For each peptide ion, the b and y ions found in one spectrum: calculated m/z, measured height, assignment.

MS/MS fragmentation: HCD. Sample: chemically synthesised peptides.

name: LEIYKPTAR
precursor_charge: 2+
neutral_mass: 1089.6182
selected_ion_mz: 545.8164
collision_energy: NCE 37
mzs: [175.12, 243.13, 246.16, 286.68, 347.20, 356.22, 368.21, 424.75, 444.26, 489.27, 572.35, 735.41, 848.50, 977.54]
intensities: [140, 839, 20, 60, 20, 100, 40, 80, 999, 70, 440, 739, 390, 90]
ion: ["y1", "b2", "y2", "y5++", "y3", "b3", "y6++", "y7++", "y4", "y8++", "y5", "y6", "y7", "y8"]

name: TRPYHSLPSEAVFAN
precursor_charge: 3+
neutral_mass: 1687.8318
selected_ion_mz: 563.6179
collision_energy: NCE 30
mzs: [133.06, 204.10, 258.16, 351.17, 371.69, 428.23, 476.75, 520.27, 584.79, 620.31, 655.33, 669.84, 742.36, 743.38, 778.90, 855.45, 1239.61, 1338.68]
intensities: [370, 150, 20, 40, 20, 30, 10, 20, 230, 999, 30, 360, 20, 60, 20, 190, 30, 20]
ion: ["y1", "y2", "b2", "y3", "b6++", "b7++", "b8++", "b9++", "b10++", "b11++", "b5", "b12++", "b6", "b13++", "b14++", "b7", "b11", "b12"]

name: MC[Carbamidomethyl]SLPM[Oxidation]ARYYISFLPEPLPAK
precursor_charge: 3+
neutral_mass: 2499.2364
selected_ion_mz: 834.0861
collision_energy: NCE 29
mzs: [147.11, 218.15, 292.08, 315.20, 376.22, 379.11, 428.29, 432.76, 482.21, 492.19, 525.34, 563.75, 645.28, 701.82, 745.34, 751.43, 847.47, 864.52, 882.99, 963.42, 1005.03, 1011.59, 1061.57, 1098.62, 1105.09, 1126.48, 1185.11, 1211.70, 1289.55, 1402.63, 1489.66, 1636.73, 1749.82]
intensities: [80, 30, 420, 669, 150, 270, 30, 30, 20, 40, 500, 50, 80, 30, 60, 999, 30, 150, 50, 20, 709, 120, 90, 190, 470, 30, 160, 60, 70, 40, 30, 40, 30]
ion: ["y1", "y2", "b2", "y3", "y7++", "b3", "y4", "y8++", "b8++", "b4", "y5", "b9++", "b10++", "b11++", "b12++", "y7", "y14++", "y8", "y15++", "b8", "y17++", "y9", "y18++", "y10", "y19++", "b9", "y20++", "y11", "b10", "b11", "b12", "b13", "b14"]

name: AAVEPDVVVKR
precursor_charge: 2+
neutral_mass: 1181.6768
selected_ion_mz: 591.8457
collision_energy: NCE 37
mzs: [143.08, 175.12, 242.15, 300.71, 303.21, 358.23, 371.19, 402.28, 406.75, 501.35, 600.42, 715.45, 812.50, 941.54, 1040.61]
intensities: [140, 190, 180, 10, 40, 10, 20, 80, 170, 130, 290, 160, 999, 200, 80]
ion: ["b2", "y1", "b3", "y5++", "y2", "y6++", "b4", "y3", "y7++", "y4", "y5", "y6", "y7", "y8", "y9"]

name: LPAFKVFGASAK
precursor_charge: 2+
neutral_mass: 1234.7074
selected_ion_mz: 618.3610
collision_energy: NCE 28
mzs: [147.11, 211.14, 218.15, 282.18, 305.18, 404.24, 429.25, 433.24, 477.77, 513.29, 557.34, 561.82, 580.31, 656.41, 679.38, 803.48, 807.47, 954.54, 1018.57, 1025.58, 1089.61, 1122.63]
intensities: [60, 80, 30, 70, 30, 10, 40, 40, 40, 90, 30, 999, 110, 30, 150, 10, 120, 110, 20, 150, 20, 40]
ion: ["y1", "b2", "y2", "b3", "y3", "y8++", "b4", "y5", "y9++", "y10++", "b5", "y11++", "y6", "b6", "y7", "b7", "y8", "y9", "b10", "y10", "b11", "y11"]

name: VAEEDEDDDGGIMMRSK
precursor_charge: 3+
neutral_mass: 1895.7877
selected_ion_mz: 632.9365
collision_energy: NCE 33
mzs: [147.11, 171.11, 234.14, 300.16, 326.67, 390.25, 440.23, 497.74, 521.29, 555.26, 612.77, 652.33, 677.29, 734.81, 765.41, 799.33, 822.43, 863.85, 879.45, 899.37, 994.48, 1109.51, 1224.53, 1353.58]
intensities: [130, 899, 130, 150, 130, 190, 270, 130, 470, 270, 280, 999, 360, 669, 210, 619, 240, 669, 729, 569, 450, 310, 310, 110]
ion: ["y1", "b2", "y2", "b3", "y5++", "y3", "y8++", "y9++", "y4", "y10++", "y11++", "y5", "y12++", "y13++", "y6", "y14++", "y7", "y15++", "y8", "y16++", "y9", "y10", "y11", "y12"]

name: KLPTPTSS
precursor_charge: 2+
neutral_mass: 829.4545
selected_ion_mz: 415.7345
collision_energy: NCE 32
mzs: [106.05, 193.08, 242.19, 294.13, 339.24, 391.18, 440.29, 492.23, 537.34, 589.28, 638.39, 725.42]
intensities: [928, 999, 262, 95, 71, 761, 809, 95, 71, 71, 190, 71]
ion: ["y1", "y2", "b2", "y3", "b3", "y4", "b4", "y5", "b5", "y6", "b6", "b7"]

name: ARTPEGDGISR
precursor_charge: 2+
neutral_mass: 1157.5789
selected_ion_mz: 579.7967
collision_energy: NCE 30
mzs: [175.12, 228.15, 329.19, 415.70, 432.26, 466.23, 547.28, 555.29, 604.30, 727.34, 784.36, 830.40, 897.44, 931.45, 984.47]
intensities: [230, 240, 150, 140, 999, 80, 40, 150, 210, 839, 100, 460, 130, 300, 120]
ion: ["y1", "b2", "b3", "y8++", "y4", "y9++", "y5", "b5", "y6", "b7", "b8", "y8", "b9", "y9", "b10"]

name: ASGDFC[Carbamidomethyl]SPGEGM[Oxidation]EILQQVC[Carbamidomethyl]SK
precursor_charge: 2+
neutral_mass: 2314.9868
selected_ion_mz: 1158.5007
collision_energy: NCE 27
mzs: [147.11, 234.14, 331.12, 394.18, 478.19, 493.24, 621.30, 638.22, 725.26, 749.36, 796.38, 822.31, 839.89, 862.45, 879.33, 919.91, 975.53, 993.44, 1008.37, 1079.47, 1104.57, 1212.43, 1251.61, 1308.63, 1341.47, 1437.67, 1454.56, 1494.69, 1567.64, 1591.75, 1678.78, 1695.70, 1823.76, 1838.81, 1922.83]
intensities: [55, 194, 111, 888, 222, 444, 555, 333, 500, 583, 555, 28, 166, 666, 55, 139, 166, 111, 222, 55, 194, 55, 83, 389, 55, 83, 139, 111, 83, 999, 333, 55, 28, 55, 28]
ion: ["y1", "y2", "b4", "y3", "b5", "y4", "y5", "b6", "b7", "y6", "y14++", "b8", "y15++", "y7", "b9", "y16++", "y8", "y17++", "b10", "y19++", "y9", "b12", "y10", "y11", "b13", "y12", "b14", "y13", "b15", "y14", "y15", "b16", "b17", "y16", "b18"]